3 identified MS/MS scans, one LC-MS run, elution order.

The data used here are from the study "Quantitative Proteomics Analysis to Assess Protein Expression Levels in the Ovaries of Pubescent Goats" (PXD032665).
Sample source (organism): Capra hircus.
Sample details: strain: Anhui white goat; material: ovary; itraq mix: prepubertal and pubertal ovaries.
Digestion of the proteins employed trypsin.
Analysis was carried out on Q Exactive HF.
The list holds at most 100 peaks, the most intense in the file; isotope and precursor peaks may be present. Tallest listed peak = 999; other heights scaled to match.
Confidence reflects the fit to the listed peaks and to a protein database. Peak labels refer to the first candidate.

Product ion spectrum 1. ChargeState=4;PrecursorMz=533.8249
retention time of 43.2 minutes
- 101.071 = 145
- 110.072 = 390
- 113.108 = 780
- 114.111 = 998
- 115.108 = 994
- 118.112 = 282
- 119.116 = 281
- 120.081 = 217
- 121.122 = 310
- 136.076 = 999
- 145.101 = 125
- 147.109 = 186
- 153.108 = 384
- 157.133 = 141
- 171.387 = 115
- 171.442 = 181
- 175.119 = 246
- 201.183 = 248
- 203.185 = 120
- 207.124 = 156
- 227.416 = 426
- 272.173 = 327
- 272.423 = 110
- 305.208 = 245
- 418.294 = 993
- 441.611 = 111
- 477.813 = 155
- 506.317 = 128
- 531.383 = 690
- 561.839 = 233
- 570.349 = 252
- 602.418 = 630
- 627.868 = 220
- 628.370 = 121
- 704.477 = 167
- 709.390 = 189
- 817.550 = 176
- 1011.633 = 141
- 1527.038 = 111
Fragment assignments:
  175.119 y1 +R
  272.173 y2 +P
  704.477 y3 +K[iTRAQ8plex]
  817.550 y4 +I
  477.813 y5^2 +H
  1011.633 y6 +G
  506.317 y6^2
  570.349 y7^2 +Q
  627.868 y8^2 +N[Deamidated]
  709.390 y9^2 +Y
  418.294 b1 +[iTRAQ8plex]-L
  531.383 b2 +L
  602.418 b3 +A
  561.839 y7-NH3^2
  101.071 Q immonium
  110.072 H immonium
  136.076 Y immonium
  113.108 reporter ion
  114.111 reporter ion
  115.108 reporter ion
  118.112 reporter ion
  119.116 reporter ion
  121.122 reporter ion
  628.370 y8^2+i
Shortlist:
  [iTRAQ8plex]-LLALYN[Deamidated]QGHIK[iTRAQ8plex]PR | 85%
  none of these | 15%
Species: Capra hircus

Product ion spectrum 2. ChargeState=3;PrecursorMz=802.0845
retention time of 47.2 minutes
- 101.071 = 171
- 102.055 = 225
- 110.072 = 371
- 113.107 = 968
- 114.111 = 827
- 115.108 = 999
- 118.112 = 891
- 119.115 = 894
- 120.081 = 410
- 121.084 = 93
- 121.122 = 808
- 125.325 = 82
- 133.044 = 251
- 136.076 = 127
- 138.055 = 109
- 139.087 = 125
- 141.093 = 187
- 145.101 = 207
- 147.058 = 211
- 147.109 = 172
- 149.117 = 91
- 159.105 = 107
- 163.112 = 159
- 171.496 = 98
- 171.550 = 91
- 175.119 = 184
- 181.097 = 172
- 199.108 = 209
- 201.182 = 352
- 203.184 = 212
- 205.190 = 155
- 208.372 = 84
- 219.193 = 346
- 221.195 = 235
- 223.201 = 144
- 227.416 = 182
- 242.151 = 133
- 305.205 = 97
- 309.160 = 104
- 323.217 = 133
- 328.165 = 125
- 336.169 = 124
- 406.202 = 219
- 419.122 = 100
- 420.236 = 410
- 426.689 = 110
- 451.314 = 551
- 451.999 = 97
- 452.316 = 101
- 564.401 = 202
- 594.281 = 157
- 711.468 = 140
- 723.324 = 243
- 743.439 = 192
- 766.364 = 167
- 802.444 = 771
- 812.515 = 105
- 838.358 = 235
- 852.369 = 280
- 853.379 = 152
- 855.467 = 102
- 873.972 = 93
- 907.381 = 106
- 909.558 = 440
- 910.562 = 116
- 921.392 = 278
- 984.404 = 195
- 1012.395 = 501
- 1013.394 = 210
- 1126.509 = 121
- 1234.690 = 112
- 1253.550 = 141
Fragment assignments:
  451.314 y1 +K[iTRAQ8plex]
  564.401 y2 +I
  711.468 y3 +F
  812.515 y4 +T
  909.558 y5 +P
  420.236 b1 +[iTRAQ8plex]-D
  594.281 b2 +C[Propionamide]
  723.324 b3 +E
  852.369 b4 +E
  1012.395 b5 +C[Carbamidomethyl]
  1253.550 b7 +IQ
  984.404 a5
  419.122 int(EEC[Carbamidomethyl])
  101.071 Q immonium
  102.055 E immonium
  133.044 C(cam) immonium
  113.107 reporter ion
  114.111 reporter ion
  115.108 reporter ion
  118.112 reporter ion
  119.115 reporter ion
  121.122 reporter ion
  452.316 y1+i
  853.379 b4+i
  910.562 y5+i
  1013.394 b5+i
Shortlist:
  [iTRAQ8plex]-DC[Propionamide]EEC[Carbamidomethyl]IQLEPTFIK[iTRAQ8plex] | 90%

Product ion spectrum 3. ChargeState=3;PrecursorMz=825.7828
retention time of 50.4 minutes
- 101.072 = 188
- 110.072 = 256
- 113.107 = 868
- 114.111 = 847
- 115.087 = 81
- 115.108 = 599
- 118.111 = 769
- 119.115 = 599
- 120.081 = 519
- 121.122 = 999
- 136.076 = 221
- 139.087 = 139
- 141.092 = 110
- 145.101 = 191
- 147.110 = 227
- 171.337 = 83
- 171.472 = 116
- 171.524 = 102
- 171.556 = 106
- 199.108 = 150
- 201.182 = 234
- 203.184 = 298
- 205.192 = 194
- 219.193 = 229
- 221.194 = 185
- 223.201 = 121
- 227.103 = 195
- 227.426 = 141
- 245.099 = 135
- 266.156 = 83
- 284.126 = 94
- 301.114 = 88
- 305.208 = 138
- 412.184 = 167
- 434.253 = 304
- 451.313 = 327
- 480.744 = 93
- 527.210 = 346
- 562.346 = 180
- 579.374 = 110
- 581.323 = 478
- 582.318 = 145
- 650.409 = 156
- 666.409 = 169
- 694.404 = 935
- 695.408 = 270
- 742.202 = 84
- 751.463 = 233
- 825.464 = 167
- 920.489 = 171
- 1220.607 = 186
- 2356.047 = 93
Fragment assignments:
  451.313 y1 +K[iTRAQ8plex]
  579.374 y2 +Q
  650.409 y3 +A
  751.463 y4 +T
  434.253 b1 +[iTRAQ8plex]-E
  581.323 b2 +F
  694.404 b3 +L
  920.489 b5 +PE
  1220.607 b8 +GQD
  562.346 y2-NH3
  666.409 a3
  301.114 int(GQD)
  412.184 int(PEGQ)
  527.210 int(PEGQD)
  101.072 Q immonium
  305.208 intact tag
  113.107 reporter ion
  114.111 reporter ion
  115.108 reporter ion
  118.111 reporter ion
  119.115 reporter ion
  121.122 reporter ion
  695.408 b3+i
Shortlist:
  [iTRAQ8plex]-EFLPEGQDVSAFVTAQK[iTRAQ8plex] with an M+1 precursor | 99%
Species: Capra hircus